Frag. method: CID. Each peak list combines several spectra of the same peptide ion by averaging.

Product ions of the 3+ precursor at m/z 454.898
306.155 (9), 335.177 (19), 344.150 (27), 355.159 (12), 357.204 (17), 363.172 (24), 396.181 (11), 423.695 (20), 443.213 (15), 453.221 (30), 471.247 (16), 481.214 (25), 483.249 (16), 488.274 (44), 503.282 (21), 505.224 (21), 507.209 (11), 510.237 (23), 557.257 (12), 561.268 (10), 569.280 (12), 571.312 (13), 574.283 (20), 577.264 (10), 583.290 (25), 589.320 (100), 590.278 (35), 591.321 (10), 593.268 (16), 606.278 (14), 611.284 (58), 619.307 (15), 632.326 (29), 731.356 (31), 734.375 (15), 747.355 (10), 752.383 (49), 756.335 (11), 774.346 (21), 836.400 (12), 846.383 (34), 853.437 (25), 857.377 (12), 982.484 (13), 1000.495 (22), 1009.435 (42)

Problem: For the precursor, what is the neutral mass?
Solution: In daltons, 1361.672, from (m/z − 1.00728) × 3.

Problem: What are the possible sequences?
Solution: GPAHFTYTNQVK (confident, 99%)

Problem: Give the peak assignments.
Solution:
306.155	int(PAH)
335.177	a4
344.150	int(TNQ)
357.204	y3-NH3
363.172	b4
443.213	int(TNQV)
453.221	int(PAHF)
471.247	y4-NH3
488.274	y4
507.209	int(YTNQ)
510.237	b5
569.280	y9²⁺
571.312	y5-H2O
583.290	a6
589.320	y5
593.268	b6-H2O
611.284	b6
734.375	y6-H2O
752.383	y6
756.335	b7-H2O
774.346	b7
836.400	y7-NH3
853.437	y7
857.377	b8-H2O
982.484	y8-H2O
1000.495	y8

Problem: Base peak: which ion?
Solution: m/z 589.320 is identified as y5, representing the last 5 residues (TNQVK), charge 1+.

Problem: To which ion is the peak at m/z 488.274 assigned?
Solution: m/z 488.274 is due to y4, that is, the last 4 residues (NQVK), charge 1+.